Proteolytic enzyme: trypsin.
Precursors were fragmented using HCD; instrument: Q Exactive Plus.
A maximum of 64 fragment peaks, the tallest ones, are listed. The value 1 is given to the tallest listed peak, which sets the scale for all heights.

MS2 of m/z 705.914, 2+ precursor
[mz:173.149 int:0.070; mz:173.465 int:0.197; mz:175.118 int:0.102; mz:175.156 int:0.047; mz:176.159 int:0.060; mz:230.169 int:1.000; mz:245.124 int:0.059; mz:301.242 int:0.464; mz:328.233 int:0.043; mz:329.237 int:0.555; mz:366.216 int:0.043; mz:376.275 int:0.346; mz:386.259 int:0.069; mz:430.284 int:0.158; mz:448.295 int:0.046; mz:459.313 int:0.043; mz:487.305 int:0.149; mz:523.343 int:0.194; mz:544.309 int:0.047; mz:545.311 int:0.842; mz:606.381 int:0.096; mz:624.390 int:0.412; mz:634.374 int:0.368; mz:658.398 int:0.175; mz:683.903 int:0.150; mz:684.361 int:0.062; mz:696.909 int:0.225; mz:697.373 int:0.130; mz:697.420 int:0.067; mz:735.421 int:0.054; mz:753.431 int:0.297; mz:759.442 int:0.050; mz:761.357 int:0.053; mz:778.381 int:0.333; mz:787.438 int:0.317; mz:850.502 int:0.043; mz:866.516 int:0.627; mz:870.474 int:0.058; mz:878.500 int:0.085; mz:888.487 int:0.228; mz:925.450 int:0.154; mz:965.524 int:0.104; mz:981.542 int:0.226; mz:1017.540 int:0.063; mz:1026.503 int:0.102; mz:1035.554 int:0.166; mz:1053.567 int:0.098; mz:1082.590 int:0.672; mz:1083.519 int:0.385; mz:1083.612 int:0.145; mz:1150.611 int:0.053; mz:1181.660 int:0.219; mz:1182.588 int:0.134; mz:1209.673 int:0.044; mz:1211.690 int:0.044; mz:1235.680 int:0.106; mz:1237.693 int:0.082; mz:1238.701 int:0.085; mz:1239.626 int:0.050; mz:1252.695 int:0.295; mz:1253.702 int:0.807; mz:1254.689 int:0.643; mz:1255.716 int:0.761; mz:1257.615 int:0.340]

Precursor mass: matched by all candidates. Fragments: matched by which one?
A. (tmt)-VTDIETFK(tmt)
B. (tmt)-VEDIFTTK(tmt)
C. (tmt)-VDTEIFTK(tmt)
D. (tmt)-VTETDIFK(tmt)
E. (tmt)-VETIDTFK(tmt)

Which one? A, (tmt)-VTDIETFK(tmt). The number of matched b and y ions is 14 for A, 4 for B, 8 for C, 8 for D and 8 for E.

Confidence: 99%
Fragment assignments:
ion	m/z
cleaved tag	230.17
a1	301.24
b1	329.24
y1	376.28
b2	430.28
y2	523.34
b3	545.31
y3-H2O	606.38
y3	624.39
b4	658.40
precursor-H2O++	696.91
y4-H2O	735.42
y4	753.43
a5	759.44
b5	787.44
y5	866.52
b6-H2O	870.47
b6	888.49
y6	981.54
b7-H2O	1017.54
b7	1035.55
y7	1082.59
Likely interfering peptide: (tmt)-VGTFPFSANSR (2+), giving y1 175.12, b2 386.26, b3 487.31, b4 634.37, y7 778.38, b6 878.50, y8 925.45, b7 965.52, y9 1026.50, y10 1083.52, b9 1150.61